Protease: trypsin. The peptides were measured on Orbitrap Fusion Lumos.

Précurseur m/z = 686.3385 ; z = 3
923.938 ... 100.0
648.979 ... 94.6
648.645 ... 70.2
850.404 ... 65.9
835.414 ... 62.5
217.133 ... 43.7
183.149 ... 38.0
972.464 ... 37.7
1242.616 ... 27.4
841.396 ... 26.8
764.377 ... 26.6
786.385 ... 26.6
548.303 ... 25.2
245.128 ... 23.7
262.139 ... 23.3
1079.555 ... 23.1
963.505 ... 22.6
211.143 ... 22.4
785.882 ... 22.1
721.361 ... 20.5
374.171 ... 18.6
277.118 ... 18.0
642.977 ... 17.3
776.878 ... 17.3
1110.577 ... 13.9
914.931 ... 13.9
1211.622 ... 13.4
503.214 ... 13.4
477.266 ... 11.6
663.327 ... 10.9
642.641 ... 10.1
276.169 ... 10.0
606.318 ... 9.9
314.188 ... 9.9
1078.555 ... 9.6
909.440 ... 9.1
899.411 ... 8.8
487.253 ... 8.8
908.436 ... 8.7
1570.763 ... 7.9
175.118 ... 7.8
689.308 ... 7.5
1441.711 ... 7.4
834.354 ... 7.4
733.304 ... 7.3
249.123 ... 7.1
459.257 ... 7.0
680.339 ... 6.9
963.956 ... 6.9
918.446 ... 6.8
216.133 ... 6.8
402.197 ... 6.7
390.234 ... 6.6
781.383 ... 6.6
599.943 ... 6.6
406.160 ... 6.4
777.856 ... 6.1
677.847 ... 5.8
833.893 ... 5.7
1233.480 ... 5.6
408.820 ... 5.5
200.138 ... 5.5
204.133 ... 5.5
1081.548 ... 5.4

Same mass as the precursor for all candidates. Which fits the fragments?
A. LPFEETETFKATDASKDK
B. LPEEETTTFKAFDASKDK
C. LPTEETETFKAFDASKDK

A fits best.

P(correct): 99%
Annotation: y2 (262.139), y3 (390.234), y4 (477.266), y5 (548.303), y6 (663.327), y7 (764.377), y8 (835.414), y9 (963.505), y10 (1110.577), y11 (1211.622), y11++ (606.318), y13 (1441.711), y13++ (721.361), y14 (1570.763), y14++ (785.882), y15++ (850.404), y16++ (923.938), y17++ (972.464), y17+++ (648.645), b2 (211.143), b4 (487.253), y4-H2O (459.257), y14-H2O++ (776.878), y15-H2O++ (841.396), y16-H2O++ (914.931), y17-NH3++ (963.956), a2 (183.149), prec-H2O+++ (680.339), int. KA (200.138), int. SK (216.133), int. PF-CO (217.133), int. PF (245.128), int. TF (249.123), int. FK (276.169), int. FE (277.118), int. PFE (374.171), int. DASK (402.197), int. FEE (406.160), int. PFEE (503.214), int. PFEETE (733.304), y17+++ 13C (648.979), y14++ 13C (786.385)